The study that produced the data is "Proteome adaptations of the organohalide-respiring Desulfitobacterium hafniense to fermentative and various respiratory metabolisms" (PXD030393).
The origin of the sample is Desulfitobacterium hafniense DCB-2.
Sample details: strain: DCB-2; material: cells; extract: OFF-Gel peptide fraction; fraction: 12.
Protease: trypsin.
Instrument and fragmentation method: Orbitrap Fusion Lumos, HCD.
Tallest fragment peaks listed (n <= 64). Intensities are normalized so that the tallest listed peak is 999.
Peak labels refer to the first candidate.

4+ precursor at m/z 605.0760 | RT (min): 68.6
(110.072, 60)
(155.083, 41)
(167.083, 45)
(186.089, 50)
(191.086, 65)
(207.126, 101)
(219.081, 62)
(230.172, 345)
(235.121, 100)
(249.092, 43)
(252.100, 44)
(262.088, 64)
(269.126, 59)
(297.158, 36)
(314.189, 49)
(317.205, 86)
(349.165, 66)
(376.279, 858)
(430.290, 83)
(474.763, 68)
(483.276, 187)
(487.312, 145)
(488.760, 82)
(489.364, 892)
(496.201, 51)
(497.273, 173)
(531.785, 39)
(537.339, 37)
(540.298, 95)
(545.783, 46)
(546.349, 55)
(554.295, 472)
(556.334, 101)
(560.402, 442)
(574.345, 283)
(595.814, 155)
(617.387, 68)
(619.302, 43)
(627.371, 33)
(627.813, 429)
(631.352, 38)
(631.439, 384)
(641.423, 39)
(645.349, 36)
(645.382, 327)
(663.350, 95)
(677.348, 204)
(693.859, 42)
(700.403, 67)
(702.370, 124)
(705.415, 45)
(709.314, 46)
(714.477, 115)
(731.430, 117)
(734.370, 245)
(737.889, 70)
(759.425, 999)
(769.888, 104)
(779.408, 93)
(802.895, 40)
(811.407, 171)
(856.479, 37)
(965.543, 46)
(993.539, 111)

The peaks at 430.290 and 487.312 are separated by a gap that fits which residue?
Gap: 57.022 | Match: glycine (G) | Residue mass: 57.021

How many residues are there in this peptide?
Residues: 19.

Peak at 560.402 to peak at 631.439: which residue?
The separation is 71.037, consistent with alanine (A) at residue mass 71.037.

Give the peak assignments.
376.279,y1+ +K[+229.1629]
489.364,y2+ +L
560.402,y3+ +A
631.439,y4+ +A
317.205,b1+ +[+229.1629]-S
430.290,b2+ +L
487.312,b3+ +G
574.345,b4+ +S
645.382,b5+ +A
759.425,b6+ +N
856.479,b7+ +P
993.539,b8+ +H
497.273,b8++
554.295,b9++ +N
627.813,b10++ +M[+15.9949]
677.348,b11++ +V
734.370,b12++ +N
769.888,b13++ +A
714.477,y5-CH4SO+
556.334,b4-H2O+
627.371,b5-H2O+
488.760,b8-NH3++
545.783,b9-NH3++
619.302,b10-NH3++
811.407,b14-H2O++
546.349,a4+
617.387,a5+
731.430,a6+
965.543,a8+
186.089,internal AN
191.086,internal M[+15.9949]A-CO
207.126,internal PH-CO
219.081,internal M[+15.9949]A
235.121,internal PH
249.092,internal TM[+15.9949]
262.088,internal NM[+15.9949]
349.165,internal NPH
496.201,internal PHNM[+15.9949]
709.314,internal PHNM[+15.9949]VN
110.072,imm(H)
230.172,cleaved tag

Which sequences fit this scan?
[+229.1629]-SLGSANPHNM[+15.9949]VNATM[+15.9949]AALK[+229.1629] - almost certain

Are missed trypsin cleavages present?
The peptide contains none.

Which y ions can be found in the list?
y1, y2, y3 and y4.

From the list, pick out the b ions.
b1, b2, b3, b4, b5, b6, b7, b8, b9, b10, b11, b12 and b13.

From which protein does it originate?
Small ribosomal subunit protein uS5 (rpsE, B8G1Y3), residues 127 to 145.